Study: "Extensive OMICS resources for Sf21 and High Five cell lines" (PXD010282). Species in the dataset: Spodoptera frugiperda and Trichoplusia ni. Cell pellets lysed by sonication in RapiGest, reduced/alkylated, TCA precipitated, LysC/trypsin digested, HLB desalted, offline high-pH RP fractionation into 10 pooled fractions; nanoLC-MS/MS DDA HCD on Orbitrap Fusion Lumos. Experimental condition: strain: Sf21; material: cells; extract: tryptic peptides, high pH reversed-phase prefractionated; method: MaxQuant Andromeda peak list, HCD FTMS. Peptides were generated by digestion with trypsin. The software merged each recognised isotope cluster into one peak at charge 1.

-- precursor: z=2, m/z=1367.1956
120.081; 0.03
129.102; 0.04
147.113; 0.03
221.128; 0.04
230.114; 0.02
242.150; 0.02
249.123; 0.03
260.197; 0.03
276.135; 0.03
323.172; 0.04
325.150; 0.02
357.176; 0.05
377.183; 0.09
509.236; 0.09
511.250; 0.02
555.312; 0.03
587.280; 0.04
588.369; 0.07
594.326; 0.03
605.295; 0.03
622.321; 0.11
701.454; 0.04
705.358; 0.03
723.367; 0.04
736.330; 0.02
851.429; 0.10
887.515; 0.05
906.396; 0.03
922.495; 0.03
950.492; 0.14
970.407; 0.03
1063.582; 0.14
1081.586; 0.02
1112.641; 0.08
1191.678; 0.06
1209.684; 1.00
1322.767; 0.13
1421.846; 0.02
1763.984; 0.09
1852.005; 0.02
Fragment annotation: y1 +K 147.113 | y2 +L 260.197 | y5 +TQV 588.369 | y6 +I 701.454 | y8 +GE 887.515 | y10 +PQ 1112.641 | y11 +P 1209.684 | y12 +L 1322.767 | y13 +V 1421.846 | y17 1763.984 | b2 +TF 249.123 | b3 +Q 377.183 | b5 +LD 605.295 | b6 +M 736.330 | b8 +M(+15.99)S 970.407 | y1-18 129.102 | y11-18 1191.678 | b5-18 587.280 | b8-64 906.396 | a2 221.128 | internal TQ 230.114 | internal QL 242.150 | internal FQ 276.135 | internal PPQ 323.172 | internal QLD 357.176 | internal PPQGE 509.236 | internal PSGTVL 555.312 | internal PPQGEI 622.321 | Imm-F 120.081
Match: TFQLDMM(+15.99)SPSGTVLPPQGEITQVLK
Estimated confidence: 90%
Runners-up: TFQLDM(+15.99)MSPSGTVLPPQGEITQVLK, 10%
Same sequence; the site is what is uncertain.
Modifications: oxidation on M7
Monoisotopic mass: 2732.3765 Da
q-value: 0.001
Observed mass: 2732.377 Da